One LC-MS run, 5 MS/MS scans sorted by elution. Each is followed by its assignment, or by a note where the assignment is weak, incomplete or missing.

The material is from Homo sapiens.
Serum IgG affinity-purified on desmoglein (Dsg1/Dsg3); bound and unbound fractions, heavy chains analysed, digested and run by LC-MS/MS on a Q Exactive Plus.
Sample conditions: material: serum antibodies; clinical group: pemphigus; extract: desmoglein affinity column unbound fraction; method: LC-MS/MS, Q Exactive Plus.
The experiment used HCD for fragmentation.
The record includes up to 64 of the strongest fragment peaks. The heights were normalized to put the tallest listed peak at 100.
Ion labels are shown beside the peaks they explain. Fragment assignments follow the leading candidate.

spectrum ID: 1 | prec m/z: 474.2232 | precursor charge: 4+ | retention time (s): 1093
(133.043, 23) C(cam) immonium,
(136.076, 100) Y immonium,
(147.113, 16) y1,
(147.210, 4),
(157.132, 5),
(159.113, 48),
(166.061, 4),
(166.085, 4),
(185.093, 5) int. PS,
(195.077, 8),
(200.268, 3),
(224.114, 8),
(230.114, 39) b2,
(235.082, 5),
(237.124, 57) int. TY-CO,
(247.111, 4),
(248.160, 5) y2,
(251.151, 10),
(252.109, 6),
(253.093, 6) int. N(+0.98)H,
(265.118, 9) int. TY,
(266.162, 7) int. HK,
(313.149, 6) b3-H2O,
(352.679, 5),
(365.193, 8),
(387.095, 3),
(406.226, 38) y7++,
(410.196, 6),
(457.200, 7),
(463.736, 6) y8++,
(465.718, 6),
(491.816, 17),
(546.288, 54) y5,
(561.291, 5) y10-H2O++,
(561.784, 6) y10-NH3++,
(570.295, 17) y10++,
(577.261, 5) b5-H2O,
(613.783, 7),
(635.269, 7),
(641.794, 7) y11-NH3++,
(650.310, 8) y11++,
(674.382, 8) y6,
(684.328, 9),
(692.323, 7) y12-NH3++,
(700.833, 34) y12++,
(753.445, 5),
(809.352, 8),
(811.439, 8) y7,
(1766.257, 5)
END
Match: TQTYTC(+57.02)NVN(+0.98)HKPSNTK (85%); or TQTYTC(+57.02)N(+0.98)VNHKPSNTK (15%)
From protein: Immunoglobulin heavy constant gamma 3 (IGHG3, P01860)
Observed mass: 1892.864 Da
Residues whose order the peaks leave open: T1-Q2, T3-Y4, N7-V8, P12-N14

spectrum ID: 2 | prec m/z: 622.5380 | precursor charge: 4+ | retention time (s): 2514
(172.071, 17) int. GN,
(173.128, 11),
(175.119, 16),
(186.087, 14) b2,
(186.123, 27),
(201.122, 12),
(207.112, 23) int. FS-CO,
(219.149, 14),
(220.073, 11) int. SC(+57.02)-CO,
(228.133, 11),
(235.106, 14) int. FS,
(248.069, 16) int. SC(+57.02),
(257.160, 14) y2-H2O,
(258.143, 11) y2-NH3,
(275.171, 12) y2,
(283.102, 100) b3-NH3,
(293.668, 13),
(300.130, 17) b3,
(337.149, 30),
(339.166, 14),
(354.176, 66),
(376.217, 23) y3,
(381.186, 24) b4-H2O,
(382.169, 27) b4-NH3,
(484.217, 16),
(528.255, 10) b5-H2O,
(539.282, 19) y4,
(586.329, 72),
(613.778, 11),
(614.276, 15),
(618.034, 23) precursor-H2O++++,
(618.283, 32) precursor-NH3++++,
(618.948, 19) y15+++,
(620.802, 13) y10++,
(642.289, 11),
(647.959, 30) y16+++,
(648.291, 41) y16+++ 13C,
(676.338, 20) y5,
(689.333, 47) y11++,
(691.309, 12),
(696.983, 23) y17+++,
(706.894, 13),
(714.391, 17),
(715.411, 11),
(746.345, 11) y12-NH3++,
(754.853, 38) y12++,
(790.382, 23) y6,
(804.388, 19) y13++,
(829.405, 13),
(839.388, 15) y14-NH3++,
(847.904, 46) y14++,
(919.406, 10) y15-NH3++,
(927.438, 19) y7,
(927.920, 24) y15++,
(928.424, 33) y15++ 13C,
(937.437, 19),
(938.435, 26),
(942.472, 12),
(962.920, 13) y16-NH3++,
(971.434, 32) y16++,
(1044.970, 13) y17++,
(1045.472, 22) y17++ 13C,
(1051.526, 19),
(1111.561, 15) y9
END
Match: QGNVFSC(+57.02)SVMHEALHNHYTQK (99%)
Observed mass: 2486.123 Da
Residues whose order the peaks leave open: Q1-G2, A13-L14, Q20-K21

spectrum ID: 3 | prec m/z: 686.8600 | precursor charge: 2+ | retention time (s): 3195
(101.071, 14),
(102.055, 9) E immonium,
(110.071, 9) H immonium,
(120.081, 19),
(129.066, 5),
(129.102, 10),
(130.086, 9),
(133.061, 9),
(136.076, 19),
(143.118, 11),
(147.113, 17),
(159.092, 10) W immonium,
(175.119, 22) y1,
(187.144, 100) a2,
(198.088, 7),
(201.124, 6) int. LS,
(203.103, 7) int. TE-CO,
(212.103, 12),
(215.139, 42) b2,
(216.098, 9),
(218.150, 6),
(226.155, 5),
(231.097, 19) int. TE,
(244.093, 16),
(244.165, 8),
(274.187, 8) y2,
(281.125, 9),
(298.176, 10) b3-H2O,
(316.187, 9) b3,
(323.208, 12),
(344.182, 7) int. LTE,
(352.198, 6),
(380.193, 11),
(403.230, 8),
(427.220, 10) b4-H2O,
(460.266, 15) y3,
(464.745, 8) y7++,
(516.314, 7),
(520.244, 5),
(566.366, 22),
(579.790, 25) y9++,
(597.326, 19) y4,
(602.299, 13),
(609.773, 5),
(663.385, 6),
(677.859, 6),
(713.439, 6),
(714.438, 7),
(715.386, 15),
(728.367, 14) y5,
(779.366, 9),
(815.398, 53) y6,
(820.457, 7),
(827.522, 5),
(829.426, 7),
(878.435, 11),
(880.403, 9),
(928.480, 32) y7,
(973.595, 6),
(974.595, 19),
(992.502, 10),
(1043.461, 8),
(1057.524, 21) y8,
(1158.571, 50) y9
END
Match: TLTELSMHWVR (90%)
From protein: Immunoglobulin heavy variable 1-24 (IGHV1-24, A0A0C4DH33)
Observed mass: 1371.705 Da
Residues whose order the peaks leave open: T1-L2

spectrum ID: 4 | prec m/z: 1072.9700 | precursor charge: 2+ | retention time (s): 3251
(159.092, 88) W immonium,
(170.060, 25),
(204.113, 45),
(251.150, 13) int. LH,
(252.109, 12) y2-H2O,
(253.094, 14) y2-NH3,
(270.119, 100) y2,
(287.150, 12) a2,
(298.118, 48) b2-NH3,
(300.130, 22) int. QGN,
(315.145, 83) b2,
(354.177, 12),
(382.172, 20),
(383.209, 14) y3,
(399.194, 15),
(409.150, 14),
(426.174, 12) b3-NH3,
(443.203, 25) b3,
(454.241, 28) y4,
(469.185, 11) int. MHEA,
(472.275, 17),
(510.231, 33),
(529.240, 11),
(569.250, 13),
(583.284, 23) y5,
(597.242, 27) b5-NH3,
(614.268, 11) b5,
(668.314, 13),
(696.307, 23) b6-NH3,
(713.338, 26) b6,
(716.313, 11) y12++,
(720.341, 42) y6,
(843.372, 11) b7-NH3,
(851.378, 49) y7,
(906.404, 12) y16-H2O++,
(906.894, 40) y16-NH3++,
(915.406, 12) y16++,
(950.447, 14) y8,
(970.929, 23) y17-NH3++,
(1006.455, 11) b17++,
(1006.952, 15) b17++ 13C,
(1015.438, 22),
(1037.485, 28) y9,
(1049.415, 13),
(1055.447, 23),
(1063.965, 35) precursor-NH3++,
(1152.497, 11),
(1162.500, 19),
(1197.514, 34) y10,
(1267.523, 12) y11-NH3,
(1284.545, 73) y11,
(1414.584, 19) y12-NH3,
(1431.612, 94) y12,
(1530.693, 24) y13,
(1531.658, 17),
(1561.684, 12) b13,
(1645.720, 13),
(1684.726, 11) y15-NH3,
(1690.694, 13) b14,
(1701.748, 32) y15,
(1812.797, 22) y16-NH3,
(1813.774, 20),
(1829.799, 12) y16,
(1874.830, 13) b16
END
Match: WQQGNVFSC(+57.02)SVMHEALHN at M+1 (90%)
Observed mass: 2143.925 Da (M+1 peak)
Residues whose order the peaks leave open: W1-Q2, G4-N5

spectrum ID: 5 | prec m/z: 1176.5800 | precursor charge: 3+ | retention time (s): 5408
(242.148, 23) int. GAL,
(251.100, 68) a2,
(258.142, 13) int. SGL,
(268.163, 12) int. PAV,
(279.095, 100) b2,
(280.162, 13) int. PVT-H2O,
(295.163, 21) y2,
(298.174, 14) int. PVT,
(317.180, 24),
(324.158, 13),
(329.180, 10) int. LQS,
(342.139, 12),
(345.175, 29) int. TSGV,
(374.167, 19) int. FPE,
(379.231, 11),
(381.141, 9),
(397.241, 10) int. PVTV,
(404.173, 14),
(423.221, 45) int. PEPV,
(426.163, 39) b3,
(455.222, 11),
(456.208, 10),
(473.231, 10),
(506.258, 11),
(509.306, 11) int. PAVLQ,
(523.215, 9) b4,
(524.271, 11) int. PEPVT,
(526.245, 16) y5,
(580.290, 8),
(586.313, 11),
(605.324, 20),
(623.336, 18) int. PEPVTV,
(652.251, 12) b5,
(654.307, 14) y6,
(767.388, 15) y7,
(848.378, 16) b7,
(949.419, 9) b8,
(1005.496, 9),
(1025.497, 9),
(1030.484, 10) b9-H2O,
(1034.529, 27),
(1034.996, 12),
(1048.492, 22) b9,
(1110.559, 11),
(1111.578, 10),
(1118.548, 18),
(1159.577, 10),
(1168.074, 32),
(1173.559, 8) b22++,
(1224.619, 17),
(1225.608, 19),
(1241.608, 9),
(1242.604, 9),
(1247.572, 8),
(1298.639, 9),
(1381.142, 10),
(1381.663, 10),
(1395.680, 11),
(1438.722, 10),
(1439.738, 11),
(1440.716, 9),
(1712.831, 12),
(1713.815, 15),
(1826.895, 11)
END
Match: DYFPEPVTVSWNSGALTSGVHTFPAVLQSSGLY at M+1 (65%); or DYFPEPVTVSWN(+0.98)SGALTSGVHTFPAVLQSSGLY (20%)
Observed mass: 3526.718 Da (M+1 peak)